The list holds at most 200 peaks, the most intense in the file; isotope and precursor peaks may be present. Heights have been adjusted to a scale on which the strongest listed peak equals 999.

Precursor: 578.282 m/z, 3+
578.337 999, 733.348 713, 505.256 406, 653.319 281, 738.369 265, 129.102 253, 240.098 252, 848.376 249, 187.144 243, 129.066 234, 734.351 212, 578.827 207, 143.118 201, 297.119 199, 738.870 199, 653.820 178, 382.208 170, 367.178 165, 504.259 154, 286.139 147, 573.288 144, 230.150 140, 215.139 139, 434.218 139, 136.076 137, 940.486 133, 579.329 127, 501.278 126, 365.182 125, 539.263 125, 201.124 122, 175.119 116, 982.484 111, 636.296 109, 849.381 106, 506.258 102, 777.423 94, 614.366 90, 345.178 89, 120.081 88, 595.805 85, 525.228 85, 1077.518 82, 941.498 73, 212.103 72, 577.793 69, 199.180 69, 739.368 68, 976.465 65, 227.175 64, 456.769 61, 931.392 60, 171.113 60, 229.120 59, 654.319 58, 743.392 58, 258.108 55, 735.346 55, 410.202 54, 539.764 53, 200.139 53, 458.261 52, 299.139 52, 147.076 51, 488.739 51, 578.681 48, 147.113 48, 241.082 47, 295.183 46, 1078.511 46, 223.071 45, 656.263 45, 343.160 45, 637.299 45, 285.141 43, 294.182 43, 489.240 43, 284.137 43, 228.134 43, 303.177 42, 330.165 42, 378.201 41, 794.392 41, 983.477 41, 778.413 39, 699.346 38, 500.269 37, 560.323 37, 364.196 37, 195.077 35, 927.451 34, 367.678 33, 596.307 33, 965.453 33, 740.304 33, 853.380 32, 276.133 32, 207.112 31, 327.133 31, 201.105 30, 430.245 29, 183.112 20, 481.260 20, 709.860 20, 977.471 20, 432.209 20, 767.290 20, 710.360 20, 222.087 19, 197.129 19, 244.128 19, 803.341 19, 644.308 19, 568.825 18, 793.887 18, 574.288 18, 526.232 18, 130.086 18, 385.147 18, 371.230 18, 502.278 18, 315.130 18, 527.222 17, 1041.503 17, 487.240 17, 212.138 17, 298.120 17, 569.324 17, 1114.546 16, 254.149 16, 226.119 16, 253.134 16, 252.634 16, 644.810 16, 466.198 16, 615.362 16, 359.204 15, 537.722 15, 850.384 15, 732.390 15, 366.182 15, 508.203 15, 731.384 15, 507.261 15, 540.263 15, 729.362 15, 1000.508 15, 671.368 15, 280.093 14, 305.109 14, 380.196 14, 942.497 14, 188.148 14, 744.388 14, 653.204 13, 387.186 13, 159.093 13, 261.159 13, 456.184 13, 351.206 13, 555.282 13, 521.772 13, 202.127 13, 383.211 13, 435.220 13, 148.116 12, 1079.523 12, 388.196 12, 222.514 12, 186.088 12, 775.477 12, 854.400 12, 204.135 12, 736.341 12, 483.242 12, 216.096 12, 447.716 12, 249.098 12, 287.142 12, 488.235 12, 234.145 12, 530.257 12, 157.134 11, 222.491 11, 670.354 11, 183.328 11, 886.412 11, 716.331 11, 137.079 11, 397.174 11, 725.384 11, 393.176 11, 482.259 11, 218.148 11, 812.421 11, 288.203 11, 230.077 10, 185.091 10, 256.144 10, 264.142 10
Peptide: EQGIDITKDPMAMQR (99%)
Modified residues: none
Intensity explained: 52%
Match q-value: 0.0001
Protein: Heat shock 70 kDa protein cognate 5 (PSYICH_LOCUS1423, A0A9P0G7L8)
Organism: Psylliodes chrysocephalus
Observed mass: 1731.824 Da
Assignments: 143.12 is internal GI-CO, 171.11 is internal GI, 175.12 is y1, 186.09 is internal QG, 187.14 is internal IT-CO, 188.15 is internal IT-CO M+1, 197.13 is internal IT-H2O, 201.12 is internal ID-CO, 202.13 is internal ID-CO M+1, 212.14 is internal TK-H2O, 215.14 is internal IT, 229.12 is internal ID, 230.15 is internal TK, 240.10 is b2-H2O, 241.08 is b2-NH3, 244.13 is internal KD, 253.13 is y4^2, 258.11 is b2, 286.14 is internal GID, 287.14 is internal GID M+1, 297.12 is b3-H2O, 298.12 is b3-H2O M+1, 303.18 is y2, 315.13 is b3, 330.17 is internal DIT, 345.18 is internal TKD, 367.18 is y6^2, 367.68 is y6^2 M+1, 410.20 is b4-H2O, 434.22 is y3, 435.22 is y3 M+1, 458.26 is internal DITK, 488.74 is y8^2, 489.24 is y8^2 M+1, 505.26 is y4, 506.26 is y4 M+1, 507.26 is y4 M+2, 525.23 is b5-H2O, 526.23 is b5-H2O M+1, 530.26 is y9-H2O^2, 539.26 is y9^2, 539.76 is y9^2 M+1, 540.26 is y9^2 M+2, 595.81 is y10^2, 596.31 is y10^2 M+1, 636.30 is y5, 637.30 is y5 M+1, 644.31 is y11-H2O^2, 644.81 is y11-H2O^2 M+1, 653.32 is y11^2, 653.82 is y11^2 M+1, 654.32 is y11^2 M+2, 709.86 is y12^2, 710.36 is y12^2 M+1, 729.36 is y13-H2O^2, 733.35 is y6, 734.35 is y6 M+1, 738.37 is y13^2, 738.87 is y13^2 M+1, 739.37 is y13^2 M+2, 793.89 is y14-NH3^2, 848.38 is y7, 849.38 is y7 M+1, 850.38 is y7 M+2, 976.47 is y8, 977.47 is y8 M+1, 982.48 is b9-H2O, 1077.52 is y9

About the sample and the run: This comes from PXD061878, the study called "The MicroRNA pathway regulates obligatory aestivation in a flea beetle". In terms of species, the sample is from Psylliodes chrysocephalus. Experimental condition: material: whole body, adult females (pool of 4). Proteins were cut into peptides with trypsin. Tandem mass spectra were obtained on Q Exactive by means of HCD fragmentation.